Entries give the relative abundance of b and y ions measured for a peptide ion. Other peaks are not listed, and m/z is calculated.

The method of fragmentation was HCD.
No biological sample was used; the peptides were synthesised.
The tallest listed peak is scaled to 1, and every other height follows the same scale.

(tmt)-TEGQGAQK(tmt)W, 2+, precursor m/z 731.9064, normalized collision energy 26
331.218 (0.170) = b1
460.260 (0.600) = b2
517.282 (0.150) = b3
562.355 (0.220) = y2
629.861 (1.000) = b8++
645.341 (0.260) = b4
690.414 (0.150) = y3
761.451 (0.130) = y4
773.399 (0.200) = b6
818.472 (0.340) = y5
901.458 (0.320) = b7
1003.552 (0.600) = y7
1132.595 (0.260) = y8

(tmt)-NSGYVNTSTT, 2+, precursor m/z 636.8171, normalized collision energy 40
120.066 (0.070) = y1
221.113 (0.090) = y2
344.213 (0.090) = b1
431.245 (0.070) = b2
488.267 (0.410) = b3
651.330 (1.000) = b4
750.398 (0.380) = b5
864.441 (0.210) = b6
965.489 (0.020) = b7

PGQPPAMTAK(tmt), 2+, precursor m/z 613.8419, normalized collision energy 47
155.081 (0.350) = b2
283.140 (0.450) = b3
376.276 (0.800) = y1
380.193 (0.110) = b4
424.249 (0.060) = y6++
447.313 (0.800) = y2
472.775 (0.170) = y7++
548.361 (1.000) = y3
679.401 (0.640) = y4
750.438 (0.530) = y5
847.491 (0.420) = y6
944.544 (0.110) = y7

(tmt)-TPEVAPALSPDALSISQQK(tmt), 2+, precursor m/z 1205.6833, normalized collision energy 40
331.218 (0.900) = b1
376.276 (0.400) = y1
428.271 (0.020) = b2
504.334 (0.300) = y2
557.313 (1.000) = b3
632.393 (0.170) = y3
656.382 (0.680) = b4
658.375 (0.020) = y10++
719.425 (0.530) = y4
727.419 (0.530) = b5
824.472 (0.070) = b6
832.509 (0.140) = y5
895.509 (0.170) = b7
919.541 (0.290) = y6
1008.593 (0.120) = b8
1032.625 (0.080) = y7
1095.625 (0.090) = b9
1103.662 (0.210) = y8
1218.689 (0.030) = y9
1307.704 (0.030) = b11
1315.742 (0.280) = y10
1378.742 (0.020) = b12
1402.774 (0.110) = y11
1515.858 (0.020) = y12
1586.895 (0.020) = y13
1683.948 (0.070) = y14
1754.985 (0.020) = y15

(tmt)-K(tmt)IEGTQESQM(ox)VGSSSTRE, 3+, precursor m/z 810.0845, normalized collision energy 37
148.060 (0.130) = y1
294.218 (0.180) = b1++
304.162 (0.070) = y2
350.760 (0.130) = b2++
405.209 (0.070) = y3
415.281 (0.410) = b3++
443.792 (0.120) = b4++
492.241 (0.090) = y4
494.316 (0.250) = b5++
558.345 (0.600) = b6++
579.273 (0.160) = y5
587.428 (0.180) = b1
622.866 (1.000) = b7++
666.382 (0.540) = b8++
700.512 (0.070) = b2
723.327 (0.930) = y7
730.411 (0.690) = b9++
803.929 (0.140) = b10++
822.395 (0.520) = y8
829.555 (0.080) = b3
886.576 (0.070) = b4
969.431 (0.110) = y9
987.624 (0.070) = b5
1115.682 (0.080) = b6
1184.521 (0.040) = y11
1244.725 (0.100) = b7
1331.757 (0.040) = b8